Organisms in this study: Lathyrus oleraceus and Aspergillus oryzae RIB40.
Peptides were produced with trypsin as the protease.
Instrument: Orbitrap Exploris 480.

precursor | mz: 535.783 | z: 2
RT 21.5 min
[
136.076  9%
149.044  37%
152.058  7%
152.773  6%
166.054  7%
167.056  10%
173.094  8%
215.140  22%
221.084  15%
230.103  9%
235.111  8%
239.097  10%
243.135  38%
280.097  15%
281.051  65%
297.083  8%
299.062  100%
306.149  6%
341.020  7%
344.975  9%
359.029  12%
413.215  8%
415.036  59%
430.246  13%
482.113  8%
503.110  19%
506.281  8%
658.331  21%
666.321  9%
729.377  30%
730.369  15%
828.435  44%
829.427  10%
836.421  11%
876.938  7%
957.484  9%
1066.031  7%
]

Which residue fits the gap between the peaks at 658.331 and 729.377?
The gap is 71.046, which matches alanine (A), residue mass 71.037.

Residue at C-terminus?
That is arginine (R).

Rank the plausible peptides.
IEVANNPGTR (near certain)

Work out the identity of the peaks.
{"y8": 828.44, "b2": 243.14, "y7": 729.38, "a2": 215.14, "y6": 658.33, "y4": 430.25, "y9": 957.48, "y4-NH3": 413.22}

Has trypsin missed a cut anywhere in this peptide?
It has none.

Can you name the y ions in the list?
y4, y6, y7, y8 and y9.

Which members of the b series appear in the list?
b2.